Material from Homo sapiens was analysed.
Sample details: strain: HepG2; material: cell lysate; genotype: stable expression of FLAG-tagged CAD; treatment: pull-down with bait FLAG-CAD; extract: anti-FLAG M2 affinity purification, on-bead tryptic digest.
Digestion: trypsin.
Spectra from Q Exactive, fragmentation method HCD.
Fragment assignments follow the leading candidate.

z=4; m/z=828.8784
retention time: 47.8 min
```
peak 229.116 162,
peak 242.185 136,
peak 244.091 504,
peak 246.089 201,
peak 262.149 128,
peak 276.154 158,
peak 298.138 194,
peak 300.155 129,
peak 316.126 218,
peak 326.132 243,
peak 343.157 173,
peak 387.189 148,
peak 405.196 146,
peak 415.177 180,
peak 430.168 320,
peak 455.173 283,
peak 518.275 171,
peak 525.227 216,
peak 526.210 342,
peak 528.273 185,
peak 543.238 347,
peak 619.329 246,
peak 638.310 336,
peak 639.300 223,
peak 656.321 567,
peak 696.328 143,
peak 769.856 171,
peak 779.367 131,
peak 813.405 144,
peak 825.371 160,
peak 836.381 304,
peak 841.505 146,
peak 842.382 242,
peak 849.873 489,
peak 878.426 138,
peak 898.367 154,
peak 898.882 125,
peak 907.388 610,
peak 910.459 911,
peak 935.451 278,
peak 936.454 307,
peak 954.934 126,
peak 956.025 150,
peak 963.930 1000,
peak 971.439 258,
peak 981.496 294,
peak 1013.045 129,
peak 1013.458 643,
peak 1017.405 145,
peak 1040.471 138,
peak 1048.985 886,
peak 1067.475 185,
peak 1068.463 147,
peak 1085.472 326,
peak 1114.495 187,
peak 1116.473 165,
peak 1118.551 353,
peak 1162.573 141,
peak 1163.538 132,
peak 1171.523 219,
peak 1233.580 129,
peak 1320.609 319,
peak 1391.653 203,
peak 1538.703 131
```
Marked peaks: 276.154: y(2) | 405.196: y(3) | 518.275: y(4) | 619.329: y(5) | 813.405: y(6) | 910.459: y(7) | 981.496: y(8) | 1118.551: y(9) | 1233.580: y(10) | 1320.609: y(11) | 1391.653: y(12) | 696.328: y(12)++ | 1538.703: y(13) | 769.856: y(13)++ | 849.873: y(14)++ | 907.388: y(15)++ | 963.930: y(16)++ | 1013.458: y(17)++ | 1048.985: y(18)++ | 1114.495: y(19)++ | 1171.523: y(20)++ | 244.091: b(2) | 343.157: b(3) | 543.238: b(5) | 656.321: b(6) | 971.439: b(8) | 1085.472: b(9) | 387.189: y(3)-H2O | 898.882: y(15)-NH3++ | 954.934: y(16)-H2O++ | 1040.471: y(18)-NH3++ | 326.132: b(3)-NH3 | 455.173: b(4)-NH3 | 525.227: b(5)-H2O | 526.210: b(5)-NH3 | 638.310: b(6)-H2O | 639.300: b(6)-NH3 | 825.371: b(7)-NH3 | 1067.475: b(9)-H2O | 1068.463: b(9)-NH3 | 229.116: internal VE | 246.089: internal NM | 300.155: internal VEA | 316.126: internal WE | 415.177: internal DVEA | 430.168: internal WEN
Proposed sequence: QDVEALWENMAVIDC[Carbamidomethyl]FASDHAPH[Carbamidomethyl]TLEEK (confidence 0.90)
Precursor error: -0.6 ppm | Explained intensity: 81% | Measured neutral mass: 3311.484 Da | Order taken from the database: Q1-D2, E4-A5, W7-E8, E27-K28